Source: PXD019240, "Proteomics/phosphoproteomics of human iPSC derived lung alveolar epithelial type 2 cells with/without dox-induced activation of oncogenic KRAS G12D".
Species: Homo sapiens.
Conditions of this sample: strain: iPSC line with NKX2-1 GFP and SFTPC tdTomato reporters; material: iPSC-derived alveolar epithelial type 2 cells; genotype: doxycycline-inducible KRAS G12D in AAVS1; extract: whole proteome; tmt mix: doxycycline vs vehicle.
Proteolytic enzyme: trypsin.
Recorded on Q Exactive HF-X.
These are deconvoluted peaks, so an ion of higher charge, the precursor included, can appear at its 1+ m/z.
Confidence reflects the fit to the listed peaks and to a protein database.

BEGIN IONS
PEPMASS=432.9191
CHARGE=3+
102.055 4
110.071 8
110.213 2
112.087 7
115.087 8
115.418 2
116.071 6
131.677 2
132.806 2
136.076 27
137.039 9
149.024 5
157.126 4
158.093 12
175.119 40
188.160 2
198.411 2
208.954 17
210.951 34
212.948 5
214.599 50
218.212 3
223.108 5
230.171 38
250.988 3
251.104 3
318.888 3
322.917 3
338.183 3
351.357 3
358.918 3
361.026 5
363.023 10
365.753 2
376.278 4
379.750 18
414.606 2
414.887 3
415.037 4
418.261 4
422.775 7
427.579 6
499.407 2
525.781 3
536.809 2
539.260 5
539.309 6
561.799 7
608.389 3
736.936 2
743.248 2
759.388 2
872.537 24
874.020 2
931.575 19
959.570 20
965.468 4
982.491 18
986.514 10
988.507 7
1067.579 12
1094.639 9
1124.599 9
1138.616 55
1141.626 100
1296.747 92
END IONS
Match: (+229.16)-GNK(+229.16)NSYR
Certainty: high
Alternative assignments: n/a
PTMs: a TMT 6/10/11-plex tag on the N-terminus and a TMT 6/10/11-plex tag on K3 | Error: +0.2 ppm | Taxon: Homo sapiens
Fragment ions:
112.087 → immonium R-NH3
136.076 → immonium Y
158.093 → y1-NH3+
175.119 → y1+
230.171 → intact tag
338.183 → y2+
379.750 → b3++
539.260 → y4+
872.537 → b4+
931.575 → a5+
959.570 → b5+
1296.747 → p+